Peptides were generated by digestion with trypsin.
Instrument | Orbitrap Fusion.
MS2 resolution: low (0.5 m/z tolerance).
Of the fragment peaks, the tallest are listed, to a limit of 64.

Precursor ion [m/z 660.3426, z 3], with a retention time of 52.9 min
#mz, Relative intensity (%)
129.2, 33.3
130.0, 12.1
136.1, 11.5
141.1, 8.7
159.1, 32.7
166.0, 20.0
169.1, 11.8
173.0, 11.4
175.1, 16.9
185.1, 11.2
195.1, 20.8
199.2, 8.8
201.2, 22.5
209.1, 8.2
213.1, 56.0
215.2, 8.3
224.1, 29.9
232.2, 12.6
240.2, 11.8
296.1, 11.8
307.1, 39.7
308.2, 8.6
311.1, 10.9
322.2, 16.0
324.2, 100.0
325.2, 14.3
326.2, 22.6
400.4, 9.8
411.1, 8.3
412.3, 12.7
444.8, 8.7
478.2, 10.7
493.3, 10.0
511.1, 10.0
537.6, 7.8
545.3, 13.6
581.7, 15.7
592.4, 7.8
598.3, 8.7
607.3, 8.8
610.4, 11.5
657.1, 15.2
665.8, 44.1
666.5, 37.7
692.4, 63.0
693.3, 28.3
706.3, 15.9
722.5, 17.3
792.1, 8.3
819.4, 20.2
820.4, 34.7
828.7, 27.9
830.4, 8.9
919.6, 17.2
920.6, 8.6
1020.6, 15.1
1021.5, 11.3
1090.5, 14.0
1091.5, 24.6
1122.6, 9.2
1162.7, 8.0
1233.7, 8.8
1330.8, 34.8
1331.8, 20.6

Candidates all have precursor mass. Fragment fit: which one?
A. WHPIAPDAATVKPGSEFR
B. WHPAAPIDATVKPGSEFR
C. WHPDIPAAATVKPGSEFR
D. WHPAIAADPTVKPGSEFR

Candidate C, WHPDIPAAATVKPGSEFR.

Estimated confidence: 0.99
Annotated peaks: y1 +R at 175.1, y2 +F at 322.2, y6 at 692.4, y7 +K at 820.4, y8 +V at 919.6, y9 +T at 1020.6, y9++ at 511.1, y10 +A at 1091.5, y11 +A at 1162.7, y11++ at 581.7, y12 +A at 1233.7, y13 +P at 1330.8, y13++ at 665.8, y14++ +I at 722.5, y16++ +PD at 828.7, y17+++ +H at 598.3, b2 +WH at 324.2, b8++ at 444.8, y10-H2O++ at 537.6, y16-H2O++ at 819.4, y17-H2O+++ at 592.4, a2 at 296.1, imm. W at 159.1, y6 isotope at 693.3, y8 isotope at 920.6, y9 isotope at 1021.5, y13 isotope at 1331.8